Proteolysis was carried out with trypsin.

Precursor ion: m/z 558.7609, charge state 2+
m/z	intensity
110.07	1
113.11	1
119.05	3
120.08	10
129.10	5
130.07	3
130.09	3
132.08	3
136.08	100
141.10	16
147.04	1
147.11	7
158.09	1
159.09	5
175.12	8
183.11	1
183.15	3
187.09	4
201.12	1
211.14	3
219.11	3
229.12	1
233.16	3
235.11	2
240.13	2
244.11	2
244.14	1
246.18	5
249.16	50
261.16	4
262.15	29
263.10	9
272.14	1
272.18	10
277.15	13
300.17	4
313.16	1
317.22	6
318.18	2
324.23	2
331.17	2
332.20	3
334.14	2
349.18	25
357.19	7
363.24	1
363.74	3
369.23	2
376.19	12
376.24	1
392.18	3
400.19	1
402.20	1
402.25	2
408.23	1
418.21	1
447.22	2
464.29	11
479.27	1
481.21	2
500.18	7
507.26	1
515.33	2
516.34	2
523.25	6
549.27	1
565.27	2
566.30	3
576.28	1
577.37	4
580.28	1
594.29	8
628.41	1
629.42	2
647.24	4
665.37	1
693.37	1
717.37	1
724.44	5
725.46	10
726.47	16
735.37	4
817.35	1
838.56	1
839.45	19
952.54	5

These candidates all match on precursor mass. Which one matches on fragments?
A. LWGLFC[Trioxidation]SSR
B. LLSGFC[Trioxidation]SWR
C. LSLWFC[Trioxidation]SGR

Candidate A.

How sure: highly likely, 90%
Interpreted peaks: {"imm. F": 120.08, "y1-NH3": 158.09, "imm. W": 159.09, "y1": 175.12, "y2-H2O": 244.14, "y2": 262.15, "a2": 272.18, "b2": 300.17, "internal-GLF": 318.18, "y3-H2O": 331.17, "y3": 349.18, "b3": 357.19, "y4": 500.18, "y5": 647.24, "y7": 817.35}